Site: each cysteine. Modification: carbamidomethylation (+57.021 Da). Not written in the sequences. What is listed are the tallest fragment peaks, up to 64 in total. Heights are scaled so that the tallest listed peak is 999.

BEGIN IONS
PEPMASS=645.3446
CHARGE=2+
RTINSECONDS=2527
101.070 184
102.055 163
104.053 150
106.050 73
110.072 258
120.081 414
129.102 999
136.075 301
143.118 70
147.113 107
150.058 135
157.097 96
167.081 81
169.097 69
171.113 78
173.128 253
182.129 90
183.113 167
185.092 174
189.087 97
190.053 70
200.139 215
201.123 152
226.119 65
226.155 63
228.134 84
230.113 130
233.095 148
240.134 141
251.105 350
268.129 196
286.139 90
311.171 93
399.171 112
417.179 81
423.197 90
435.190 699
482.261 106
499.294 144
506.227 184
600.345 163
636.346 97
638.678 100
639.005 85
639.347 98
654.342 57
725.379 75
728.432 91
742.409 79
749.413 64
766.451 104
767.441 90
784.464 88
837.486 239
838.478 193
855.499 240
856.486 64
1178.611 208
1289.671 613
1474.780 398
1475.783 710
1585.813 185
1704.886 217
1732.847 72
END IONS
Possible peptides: {"QKEITALAPSTM": "near certain, 99%"}
Elemental formula: C55H96N14O19S
Calculated monoisotopic mass: 1288.6697 Da
Measured neutral mass: 1288.675 Da
Order taken from the database: Q1-I4, A6-L7, P9-S10
Peak assignments: a1 = 101.070; Imm-E = 102.055; Imm-M = 104.053; y1 = 150.058; y2-H2O = 233.095; b2-NH3 = 240.134; y2 = 251.105; internal PST-H2O = 268.129; internal PST = 286.139; y4-H2O = 417.179; y4 = 435.190; b4-NH3 = 482.261; b4 = 499.294; y5 = 506.227; b5 = 600.345; precursor-H2O++ = 636.346; b6-NH3 = 654.342; b7-H2O = 766.451; b7-NH3 = 767.441; b7 = 784.464; b8-H2O = 837.486; b8-NH3 = 838.478; b8 = 855.499; precursor = 1289.671

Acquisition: Sample species: Mus musculus. Protease digestion: not performed. The mass spectrometer was Q Exactive.